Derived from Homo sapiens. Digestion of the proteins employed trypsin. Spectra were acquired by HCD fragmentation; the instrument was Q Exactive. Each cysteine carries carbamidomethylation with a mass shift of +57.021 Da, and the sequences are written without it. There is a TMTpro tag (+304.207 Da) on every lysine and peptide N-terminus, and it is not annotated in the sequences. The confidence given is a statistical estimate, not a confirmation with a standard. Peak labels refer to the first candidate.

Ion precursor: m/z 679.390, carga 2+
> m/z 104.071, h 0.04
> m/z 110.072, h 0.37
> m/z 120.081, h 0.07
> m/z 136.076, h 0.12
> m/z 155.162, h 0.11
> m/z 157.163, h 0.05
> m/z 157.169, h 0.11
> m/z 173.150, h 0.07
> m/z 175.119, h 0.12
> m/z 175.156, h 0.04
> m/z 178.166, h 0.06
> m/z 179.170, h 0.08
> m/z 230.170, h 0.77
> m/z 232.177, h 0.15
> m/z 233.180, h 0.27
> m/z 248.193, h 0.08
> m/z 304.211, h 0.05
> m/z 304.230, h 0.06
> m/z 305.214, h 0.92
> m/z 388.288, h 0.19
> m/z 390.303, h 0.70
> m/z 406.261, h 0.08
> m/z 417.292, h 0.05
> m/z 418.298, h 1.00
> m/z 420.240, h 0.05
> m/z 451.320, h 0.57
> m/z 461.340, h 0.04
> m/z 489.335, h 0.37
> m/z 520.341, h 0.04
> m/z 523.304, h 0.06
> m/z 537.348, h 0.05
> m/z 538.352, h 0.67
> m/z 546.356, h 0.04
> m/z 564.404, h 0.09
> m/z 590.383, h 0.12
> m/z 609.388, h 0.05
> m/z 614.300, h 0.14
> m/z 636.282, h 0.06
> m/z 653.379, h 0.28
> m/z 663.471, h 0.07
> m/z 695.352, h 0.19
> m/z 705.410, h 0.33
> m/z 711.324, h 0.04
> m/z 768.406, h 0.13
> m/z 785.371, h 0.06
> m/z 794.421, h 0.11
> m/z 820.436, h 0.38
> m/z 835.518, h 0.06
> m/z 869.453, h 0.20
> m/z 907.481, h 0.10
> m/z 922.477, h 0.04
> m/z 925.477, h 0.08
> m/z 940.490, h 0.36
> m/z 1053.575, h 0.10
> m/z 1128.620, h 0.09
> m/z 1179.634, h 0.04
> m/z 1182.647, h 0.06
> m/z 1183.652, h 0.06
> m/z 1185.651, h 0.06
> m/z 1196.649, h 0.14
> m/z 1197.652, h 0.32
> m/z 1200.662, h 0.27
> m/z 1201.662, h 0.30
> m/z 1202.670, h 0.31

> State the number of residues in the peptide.
It contains 7 residues.

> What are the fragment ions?
  305.214 tag ion
  390.303 a1
  418.298 b1
  451.320 y1
  461.340 a2
  489.335 b2
  520.341 y2-H2O
  538.352 y2
  590.383 b3
  653.379 y3
  705.410 b4
  768.406 y4
  820.436 b5
  869.453 y5
  922.477 y6-H2O
  940.490 y6

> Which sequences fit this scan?
IATDDSK
Match probability: 90%

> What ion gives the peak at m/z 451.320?
The signal at m/z 451.320 is annotated y1: the last residue (K), charge 1+.